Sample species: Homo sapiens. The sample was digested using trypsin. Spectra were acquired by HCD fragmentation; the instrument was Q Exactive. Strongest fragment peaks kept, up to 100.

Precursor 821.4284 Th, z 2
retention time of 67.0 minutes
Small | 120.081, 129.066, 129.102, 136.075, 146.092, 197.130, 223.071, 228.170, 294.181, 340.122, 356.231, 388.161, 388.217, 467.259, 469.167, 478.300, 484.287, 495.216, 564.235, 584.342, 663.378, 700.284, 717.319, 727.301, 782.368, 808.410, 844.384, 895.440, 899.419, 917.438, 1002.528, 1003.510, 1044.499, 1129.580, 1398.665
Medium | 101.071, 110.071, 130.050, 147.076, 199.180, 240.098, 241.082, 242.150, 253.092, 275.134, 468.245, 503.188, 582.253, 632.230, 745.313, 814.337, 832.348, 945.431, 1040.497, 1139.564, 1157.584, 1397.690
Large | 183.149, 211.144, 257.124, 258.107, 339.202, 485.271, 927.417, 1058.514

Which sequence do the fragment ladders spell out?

Precursor: m/z 821.4284; charge: 2+; neutral mass: 1640.842 Da.

y series read C-terminus first; origin at water plus a proton (19.018):
y1 147.076: +128.058 = Q
y2 275.134: +128.058 = Q
y3 388.217: +113.083 = L/I
y4 485.271: +97.054 = P
y5 584.342: +99.071 = V
Going from the last y ion to the whole peptide (MH+): 1057.51 = a stretch that the mass alone does not identify

b ladder, read from the N-terminal end, beginning with a proton (1.007):
b? 388.161: +387.154 = a stretch that the mass alone does not identify
b? 503.188: +115.027 = D
b? 632.230: +129.042 = E
b? 745.313: +113.083 = L/I
b? 832.348: +87.035 = S
b? 945.431: +113.083 = L/I
b? 1058.514: +113.083 = L/I
b? 1157.584: +99.070 = V

Result: {387.154}DELSLLVPLQQ, incomplete where a mass is shown. L = Leu or Ile.

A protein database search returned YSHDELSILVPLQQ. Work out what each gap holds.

387.154: YSH, 387.154 by calculation
Whole peptide: calculated 1640.841 Da, measured 1640.842.

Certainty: 99%
Assignments: {"imm(Q)": 101.07, "imm(H)": 110.07, "y1-H2O": 129.07, "y1-NH3": 130.05, "imm(Y)": 136.08, "y1": 147.08, "int(PL-CO)": 183.15, "int(VP)": 197.13, "int(PL)": 211.14, "int(LQ)": 242.15, "int(HD)": 253.09, "y2-H2O": 257.12, "y2-NH3": 258.11, "y2": 275.13, "int(PLQ)": 339.20, "int(SHD)": 340.12, "b3": 388.16, "y3": 388.22, "y4-H2O": 467.26, "y4-NH3": 468.25, "int(SHDE)": 469.17, "y4": 485.27, "int(HDEL)": 495.22, "b4": 503.19, "y5": 584.34, "b5": 632.23, "a6": 717.32, "b6-H2O": 727.30, "b6": 745.31, "b7-H2O": 814.34, "b7": 832.35, "a8": 917.44, "b8-H2O": 927.42, "b8": 945.43, "b9-H2O": 1040.50, "b9": 1058.51, "a10": 1129.58, "b10-H2O": 1139.56, "b10": 1157.58}